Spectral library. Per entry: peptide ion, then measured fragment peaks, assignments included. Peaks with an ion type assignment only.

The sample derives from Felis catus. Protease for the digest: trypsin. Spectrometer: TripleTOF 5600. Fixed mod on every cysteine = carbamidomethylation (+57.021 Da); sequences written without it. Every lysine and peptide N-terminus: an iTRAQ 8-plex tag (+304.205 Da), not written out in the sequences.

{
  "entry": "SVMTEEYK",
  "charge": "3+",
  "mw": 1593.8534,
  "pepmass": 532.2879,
  "mz": [102.0543, 104.0526, 136.0745, 203.1025, 231.0957, 241.0806, 259.0925, 305.2101, 364.2479, 392.2415, 451.3151, 463.3163, 473.2988, 491.3076, 594.3649, 614.3802, 622.3505, 705.3938, 723.4004, 725.4252, 743.4352, 852.4542, 981.4946],
  "intensity": [11, 12, 57, 12, 14, 8, 7, 15, 4, 70, 84, 28, 32, 100, 7, 32, 35, 30, 7, 7, 9, 12, 6],
  "ion": ["immonium E", "immonium M", "immonium Y", "internal-TE-CO", "internal-TE", "internal-EE-H2O", "internal-EE", "intact tag", "a1", "b1", "y1", "a2", "b2-H2O", "b2", "a3", "y2", "b3", "b4-H2O", "b4", "y3-H2O", "y3", "b5", "b6"]
}
Probability correct: 99%

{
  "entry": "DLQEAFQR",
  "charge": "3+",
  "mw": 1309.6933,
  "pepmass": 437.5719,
  "mz": [101.0724, 158.0898, 175.1194, 286.1560, 303.1770, 392.2390, 420.2354, 450.2516, 505.3225, 521.2902, 533.3197, 632.3147, 650.3273, 661.3922, 761.3530],
  "intensity": [6, 8, 31, 8, 11, 12, 100, 9, 8, 20, 7, 6, 13, 4, 5],
  "ion": ["immonium Q", "y1-NH3", "y1", "y2-NH3", "y2", "a1", "b1", "y3", "a2", "y4", "b2", "y5-H2O", "y5", "b3", "y6-NH3"]
}
Probability correct: 99%

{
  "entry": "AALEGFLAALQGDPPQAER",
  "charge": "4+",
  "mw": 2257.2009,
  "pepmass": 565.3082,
  "mz": [157.1345, 175.1196, 185.1284, 226.1193, 304.1631, 318.1820, 376.2489, 419.2970, 447.2819, 560.3685, 600.3116, 679.3550, 689.4031, 697.3590, 746.4368, 865.5141, 869.4164, 893.4921, 1077.6259],
  "intensity": [15, 22, 11, 7, 7, 8, 50, 7, 79, 34, 51, 7, 10, 100, 7, 9, 7, 35, 7],
  "ion": ["internal-AL-CO", "y1", "internal-AL", "internal-PQ", "y2", "internal-GFL", "b1", "a2", "b2", "b3", "y5", "y6-H2O", "b4", "y6", "b5", "a6", "y8", "b6", "b8"]
}
Probability correct: 99%

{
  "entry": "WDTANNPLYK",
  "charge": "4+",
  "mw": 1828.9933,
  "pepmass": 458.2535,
  "mz": [136.0764, 159.0925, 305.2103, 401.1780, 451.3156, 463.2918, 491.2914, 606.3184, 614.3798, 689.3621, 707.3617, 727.4644, 760.3925, 778.4100, 824.5227, 874.4231, 892.4344, 1006.4949],
  "intensity": [39, 62, 65, 6, 100, 11, 24, 60, 88, 16, 24, 8, 7, 13, 9, 7, 23, 7],
  "ion": ["immonium Y", "immonium W", "intact tag", "internal-TANN", "y1", "a1", "b1", "b2", "y2", "b3-H2O", "b3", "y3", "b4-H2O", "b4", "y4", "b5-H2O", "b5", "b6"]
}
Probability correct: 99%